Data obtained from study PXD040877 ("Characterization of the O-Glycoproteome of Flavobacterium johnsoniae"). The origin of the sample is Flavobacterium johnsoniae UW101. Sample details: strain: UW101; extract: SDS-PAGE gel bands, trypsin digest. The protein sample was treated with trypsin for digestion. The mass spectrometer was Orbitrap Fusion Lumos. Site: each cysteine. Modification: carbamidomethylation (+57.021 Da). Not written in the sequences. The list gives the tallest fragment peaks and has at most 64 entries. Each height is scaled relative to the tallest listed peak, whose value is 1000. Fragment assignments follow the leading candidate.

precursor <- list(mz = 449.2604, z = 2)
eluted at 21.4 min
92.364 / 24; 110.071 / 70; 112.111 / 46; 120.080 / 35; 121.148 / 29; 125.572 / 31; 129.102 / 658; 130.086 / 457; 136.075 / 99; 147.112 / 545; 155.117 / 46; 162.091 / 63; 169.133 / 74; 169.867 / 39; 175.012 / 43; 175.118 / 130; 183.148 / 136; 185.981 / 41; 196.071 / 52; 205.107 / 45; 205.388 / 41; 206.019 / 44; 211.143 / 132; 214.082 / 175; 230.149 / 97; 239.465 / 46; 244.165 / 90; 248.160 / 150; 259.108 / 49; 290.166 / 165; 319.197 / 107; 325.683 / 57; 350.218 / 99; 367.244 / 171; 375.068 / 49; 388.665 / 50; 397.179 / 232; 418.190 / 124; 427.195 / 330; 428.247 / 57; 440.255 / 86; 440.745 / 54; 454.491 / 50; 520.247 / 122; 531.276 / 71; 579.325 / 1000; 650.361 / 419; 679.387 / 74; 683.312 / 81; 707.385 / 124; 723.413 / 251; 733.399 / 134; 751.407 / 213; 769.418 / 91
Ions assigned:
a1: 112.111
y1-H2O: 129.102
y1-NH3: 130.086
y1: 147.112
a2: 183.148
b2: 211.143
y2-H2O: 230.149
y2: 248.160
b5^2: 290.166
y3: 319.197
b6^2: 325.683
b3-NH3: 350.218
b3: 367.244
parent-H2O^2: 440.255
parent-NH3^2: 440.745
y5: 531.276
b5: 579.325
b6: 650.361
a7: 723.413
b7-H2O: 733.399
b7: 751.407
Candidate sequences:
  [+26.0157]-LARPDATK (0.85)
Monoisotopic mass: 896.5080 Da
Share of listed intensity explained: 66%
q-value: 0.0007
Taxon: Flavobacterium johnsoniae
Measured neutral mass: 896.506 Da
Stretches of unproven order: L1-A2, P4-D5